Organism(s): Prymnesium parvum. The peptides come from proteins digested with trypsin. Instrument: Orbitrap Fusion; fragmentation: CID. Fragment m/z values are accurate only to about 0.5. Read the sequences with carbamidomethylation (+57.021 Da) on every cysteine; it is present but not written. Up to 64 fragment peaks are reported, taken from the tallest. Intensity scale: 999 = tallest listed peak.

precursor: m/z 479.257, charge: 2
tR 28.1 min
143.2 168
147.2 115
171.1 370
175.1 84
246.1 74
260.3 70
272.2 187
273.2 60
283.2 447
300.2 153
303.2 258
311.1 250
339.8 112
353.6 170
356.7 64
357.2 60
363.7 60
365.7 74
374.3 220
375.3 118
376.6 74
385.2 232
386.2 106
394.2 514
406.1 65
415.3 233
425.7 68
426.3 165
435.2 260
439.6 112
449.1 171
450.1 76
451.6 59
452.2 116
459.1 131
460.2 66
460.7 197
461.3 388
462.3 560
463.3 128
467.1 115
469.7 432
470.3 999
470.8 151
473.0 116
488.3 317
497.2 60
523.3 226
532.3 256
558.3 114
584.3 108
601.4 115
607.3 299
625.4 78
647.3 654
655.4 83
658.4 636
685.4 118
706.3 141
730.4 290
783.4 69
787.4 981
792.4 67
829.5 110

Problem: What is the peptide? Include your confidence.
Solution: AVEGLNAGAR
Estimated probability: 0.99

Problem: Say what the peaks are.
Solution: 175.1 y1, 246.1 y2, 303.2 y3, 374.3 y4, 488.3 y5, 601.4 y6, 658.4 y7, 787.4 y8, 394.2 y8²⁺, 171.1 b2, 300.2 b3, 584.3 b6, 655.4 b7, 783.4 b9, 452.2 b5-H2O, 143.2 a2, 272.2 a3